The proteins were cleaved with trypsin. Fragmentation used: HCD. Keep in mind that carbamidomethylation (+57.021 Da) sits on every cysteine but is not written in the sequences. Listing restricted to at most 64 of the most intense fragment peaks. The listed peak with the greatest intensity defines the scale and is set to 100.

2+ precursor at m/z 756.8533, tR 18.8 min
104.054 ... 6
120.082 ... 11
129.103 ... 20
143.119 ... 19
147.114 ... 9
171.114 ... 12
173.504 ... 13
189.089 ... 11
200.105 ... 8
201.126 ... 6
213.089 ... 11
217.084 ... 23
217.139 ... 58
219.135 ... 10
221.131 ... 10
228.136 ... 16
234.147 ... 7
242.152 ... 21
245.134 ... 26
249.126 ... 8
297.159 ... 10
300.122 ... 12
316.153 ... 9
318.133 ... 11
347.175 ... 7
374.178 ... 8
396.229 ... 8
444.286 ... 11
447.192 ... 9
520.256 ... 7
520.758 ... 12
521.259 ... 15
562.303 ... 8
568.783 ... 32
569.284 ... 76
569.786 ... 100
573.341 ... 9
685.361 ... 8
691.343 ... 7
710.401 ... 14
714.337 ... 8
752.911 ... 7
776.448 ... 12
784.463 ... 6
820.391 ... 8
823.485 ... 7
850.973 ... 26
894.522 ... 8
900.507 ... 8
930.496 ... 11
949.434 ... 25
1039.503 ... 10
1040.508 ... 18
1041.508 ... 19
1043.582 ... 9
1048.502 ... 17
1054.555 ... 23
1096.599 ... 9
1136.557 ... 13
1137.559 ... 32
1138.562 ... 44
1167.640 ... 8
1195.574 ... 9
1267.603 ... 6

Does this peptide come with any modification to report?
Modifications to report: none.

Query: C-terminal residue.
Lysine (K)

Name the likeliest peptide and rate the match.
SETFVEEEWQTK
Conf.: confident, 99%

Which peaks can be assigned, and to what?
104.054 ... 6 unassigned
120.082 ... 11 imm(F)
129.103 ... 20 y1-H2O
143.119 ... 19 unassigned
147.114 ... 9 y1
171.114 ... 12 unassigned
173.504 ... 13 unassigned
189.089 ... 11 a2
200.105 ... 8 unassigned
201.126 ... 6 unassigned
213.089 ... 11 unassigned
217.084 ... 23 b2
217.139 ... 58 unassigned
219.135 ... 10 unassigned
221.131 ... 10 unassigned
228.136 ... 16 unassigned
234.147 ... 7 unassigned
242.152 ... 21 unassigned
245.134 ... 26 unassigned
249.126 ... 8 unassigned
297.159 ... 10 unassigned
300.122 ... 12 b3-H2O
316.153 ... 9 unassigned
318.133 ... 11 b3
347.175 ... 7 unassigned
374.178 ... 8 unassigned
396.229 ... 8 unassigned
444.286 ... 11 unassigned
447.192 ... 9 b4-H2O
520.256 ... 7 unassigned
520.758 ... 12 unassigned
521.259 ... 15 unassigned
562.303 ... 8 y4
568.783 ... 32 unassigned
569.284 ... 76 unassigned
569.786 ... 100 unassigned
573.341 ... 9 unassigned
685.361 ... 8 unassigned
691.343 ... 7 y5
710.401 ... 14 unassigned
714.337 ... 8 unassigned
752.911 ... 7 unassigned
776.448 ... 12 unassigned
784.463 ... 6 unassigned
820.391 ... 8 y6
823.485 ... 7 unassigned
850.973 ... 26 unassigned
894.522 ... 8 unassigned
900.507 ... 8 unassigned
930.496 ... 11 unassigned
949.434 ... 25 y7
1039.503 ... 10 unassigned
1040.508 ... 18 unassigned
1041.508 ... 19 unassigned
1043.582 ... 9 unassigned
1048.502 ... 17 y8
1054.555 ... 23 unassigned
1096.599 ... 9 unassigned
1136.557 ... 13 unassigned
1137.559 ... 32 unassigned
1138.562 ... 44 unassigned
1167.640 ... 8 unassigned
1195.574 ... 9 y9
1267.603 ... 6 unassigned